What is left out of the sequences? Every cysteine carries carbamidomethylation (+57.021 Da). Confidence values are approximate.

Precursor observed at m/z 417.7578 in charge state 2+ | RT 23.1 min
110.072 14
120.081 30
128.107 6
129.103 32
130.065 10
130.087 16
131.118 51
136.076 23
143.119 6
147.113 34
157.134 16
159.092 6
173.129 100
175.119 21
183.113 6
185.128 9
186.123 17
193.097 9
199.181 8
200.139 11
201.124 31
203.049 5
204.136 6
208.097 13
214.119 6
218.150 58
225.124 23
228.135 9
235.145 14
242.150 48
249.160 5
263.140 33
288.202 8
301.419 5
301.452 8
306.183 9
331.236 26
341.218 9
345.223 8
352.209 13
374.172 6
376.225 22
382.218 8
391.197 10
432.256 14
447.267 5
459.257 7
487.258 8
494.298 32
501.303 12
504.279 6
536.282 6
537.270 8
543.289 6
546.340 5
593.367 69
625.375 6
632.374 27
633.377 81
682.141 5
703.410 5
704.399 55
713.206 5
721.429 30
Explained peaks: {"147.11": "y1 +K", "218.15": "y2 +A", "331.24": "y3 +I", "494.30": "y4 +Y", "593.37": "y5 +V", "721.43": "y6 +Q", "242.15": "b2 +LQ", "341.22": "b3 +V", "504.28": "b4 +Y", "129.10": "y1-H2O", "130.09": "y1-NH3", "200.14": "y2-H2O", "201.12": "y2-NH3", "704.40": "y6-NH3", "225.12": "b2-NH3", "487.26": "b4-NH3", "376.23": "VYI internal", "391.20": "QVY internal", "136.08": "imm Y"}
Sequences that fit:
1. LQVYIAK: confident, 99%
Precursor mass error: -0.1 ppm | Backbone bonds with an ion: 6 of 6 | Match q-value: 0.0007 | Precursor neutral mass: 833.501 Da | Residues the ladder does not order: none

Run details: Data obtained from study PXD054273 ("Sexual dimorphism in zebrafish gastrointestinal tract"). This one is from Danio rerio. Label-free proteomics of the zebrafish gastrointestinal tract to identify proteins underlying sexual dimorphism in digestion, absorption and drug metabolism. Sample conditions: material: gastrointestinal tract. The proteins were cleaved with trypsin. Mass spectrometer: Q Exactive HF. Fragmentation method: HCD.